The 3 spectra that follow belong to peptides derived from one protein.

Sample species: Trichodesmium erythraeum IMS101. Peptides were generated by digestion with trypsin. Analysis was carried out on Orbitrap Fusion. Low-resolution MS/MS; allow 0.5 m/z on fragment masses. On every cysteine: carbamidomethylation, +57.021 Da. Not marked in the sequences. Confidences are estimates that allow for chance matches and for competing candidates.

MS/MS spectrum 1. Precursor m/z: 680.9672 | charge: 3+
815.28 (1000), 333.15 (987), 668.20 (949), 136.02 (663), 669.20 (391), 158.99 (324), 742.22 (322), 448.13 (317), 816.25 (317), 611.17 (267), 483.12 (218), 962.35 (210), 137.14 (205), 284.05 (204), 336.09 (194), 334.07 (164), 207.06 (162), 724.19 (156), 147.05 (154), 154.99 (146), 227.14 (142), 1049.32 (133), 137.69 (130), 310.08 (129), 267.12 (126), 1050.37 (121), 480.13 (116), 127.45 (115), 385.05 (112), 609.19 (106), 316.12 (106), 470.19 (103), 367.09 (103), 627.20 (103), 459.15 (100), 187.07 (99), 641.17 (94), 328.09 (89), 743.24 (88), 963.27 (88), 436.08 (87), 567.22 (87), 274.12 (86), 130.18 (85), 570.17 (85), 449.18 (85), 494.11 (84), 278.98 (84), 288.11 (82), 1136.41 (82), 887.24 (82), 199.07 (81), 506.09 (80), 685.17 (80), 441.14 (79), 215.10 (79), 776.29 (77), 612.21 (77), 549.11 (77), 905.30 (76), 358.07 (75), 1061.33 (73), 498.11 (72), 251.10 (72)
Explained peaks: y1 +K = 147.05 | y2 +W = 333.15 | y3 +D = 448.13 | y4 +Y = 611.17 | y5 +G = 668.20 | y6 +F = 815.28 | y7 +F = 962.35 | y8 +S = 1049.32 | y9 +S = 1136.41 | b2 +GP = 154.99 | b3 +E = 284.05 | b4 +T = 385.05 | b5 +L = 498.11 | b6 +E = 627.20 | b7 +D = 742.22 | b8 +Y = 905.30 | y2-NH3 = 316.12 | b4-H2O = 367.09 | b5-H2O = 480.13 | b6-H2O = 609.19 | b7-H2O = 724.19 | b10-H2O = 1061.33 | a5 = 470.19 | immonium Y = 136.02 | immonium W = 158.99 | y3 isotope = 449.18 | y4 isotope = 612.21 | y5 isotope = 669.20 | b7 isotope = 743.24 | y6 isotope = 816.25 | y7 isotope = 963.27
Rank 1: GPETLEDYSSFFGYDWK - very high, 99%

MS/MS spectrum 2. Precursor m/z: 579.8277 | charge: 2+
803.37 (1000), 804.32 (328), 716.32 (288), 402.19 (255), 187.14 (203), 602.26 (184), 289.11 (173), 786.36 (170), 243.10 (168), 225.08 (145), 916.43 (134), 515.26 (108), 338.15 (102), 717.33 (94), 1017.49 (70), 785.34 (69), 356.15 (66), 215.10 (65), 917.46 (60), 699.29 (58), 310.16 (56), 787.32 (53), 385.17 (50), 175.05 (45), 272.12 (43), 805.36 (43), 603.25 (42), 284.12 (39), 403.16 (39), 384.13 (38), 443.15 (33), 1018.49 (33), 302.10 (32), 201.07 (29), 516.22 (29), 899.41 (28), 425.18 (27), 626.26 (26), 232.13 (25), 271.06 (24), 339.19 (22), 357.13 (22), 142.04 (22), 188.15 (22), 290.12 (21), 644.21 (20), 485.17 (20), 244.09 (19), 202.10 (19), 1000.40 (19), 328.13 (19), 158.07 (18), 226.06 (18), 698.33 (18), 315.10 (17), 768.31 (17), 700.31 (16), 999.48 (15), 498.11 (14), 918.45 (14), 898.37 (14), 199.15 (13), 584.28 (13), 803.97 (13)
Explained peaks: y1 +R = 175.05 | y2 +G = 232.13 | y3 +G = 289.11 | y4 +I = 402.19 | y5 +I = 515.26 | y6 +S = 602.26 | y7 +N = 716.32 | y8 +S = 803.37 | y9 +L = 916.43 | y10 +T = 1017.49 | b1 +(+42.01)-V = 142.04 | b2 +T = 243.10 | b3 +L = 356.15 | b4 +S = 443.15 | b6 +NS = 644.21 | y3-H2O = 271.06 | y3-NH3 = 272.12 | y4-H2O = 384.13 | y4-NH3 = 385.17 | y7-H2O = 698.33 | y7-NH3 = 699.29 | y8-H2O = 785.34 | y8-NH3 = 786.36 | b2-H2O = 225.08 | b3-H2O = 338.15 | b4-H2O = 425.18 | b6-H2O = 626.26 | b3 isotope = 357.13 | y4 isotope = 403.16 | y5 isotope = 516.22 | y6 isotope = 603.25 | y7-NH3 isotope = 700.31 | y7 isotope = 717.33 | y8-NH3 isotope = 787.32 | y9 isotope = 917.46 | y10 isotope = 1018.49
Rank 1: (+42.01)-VTLSNSIIGGR - very high, 99%

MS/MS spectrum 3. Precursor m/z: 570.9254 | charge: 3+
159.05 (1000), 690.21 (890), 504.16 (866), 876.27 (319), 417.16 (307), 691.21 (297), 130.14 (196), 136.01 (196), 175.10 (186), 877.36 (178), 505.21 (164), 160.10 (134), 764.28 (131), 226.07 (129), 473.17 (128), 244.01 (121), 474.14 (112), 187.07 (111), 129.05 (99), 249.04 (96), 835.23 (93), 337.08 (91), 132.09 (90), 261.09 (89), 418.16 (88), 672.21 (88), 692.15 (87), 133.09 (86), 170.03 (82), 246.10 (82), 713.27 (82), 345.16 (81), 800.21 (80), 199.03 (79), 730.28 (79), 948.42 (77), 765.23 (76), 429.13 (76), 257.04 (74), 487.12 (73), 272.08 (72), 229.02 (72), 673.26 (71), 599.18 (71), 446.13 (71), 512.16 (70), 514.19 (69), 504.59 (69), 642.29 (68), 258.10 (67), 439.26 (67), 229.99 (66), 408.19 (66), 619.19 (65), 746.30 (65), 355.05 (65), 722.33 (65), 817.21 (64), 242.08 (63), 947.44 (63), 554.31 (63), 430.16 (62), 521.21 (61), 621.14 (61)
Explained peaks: y1 +R = 175.10 | y2 +A = 246.10 | y4 +GN = 417.16 | y5 +S = 504.16 | y6 +W = 690.21 | y7 +W = 876.27 | y8 +A = 947.44 | b2 +DQ = 244.01 | b7 = 764.28 | b8 +A = 835.23 | y2-NH3 = 229.02 | y5-NH3 = 487.12 | y6-H2O = 672.21 | b2-H2O = 226.07 | b3-NH3 = 355.05 | b6-H2O = 599.18 | b7-H2O = 746.30 | immonium W = 159.05 | y6 isotope = 691.21 | b7 isotope = 765.23 | y7 isotope = 877.36
Rank 1: DQQSTGFAWWSGNAR - very high, 99%

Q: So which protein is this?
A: Photosystem II CP43 reaction center protein (psbC, Q118V6).

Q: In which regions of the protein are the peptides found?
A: VTLSNSIIGGR (2-12), DQQSTGFAWWSGNAR (13-27), GPETLEDYSSFFGYDWK (122-138).

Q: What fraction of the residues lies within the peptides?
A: They cover 43 of 459 residues (9%).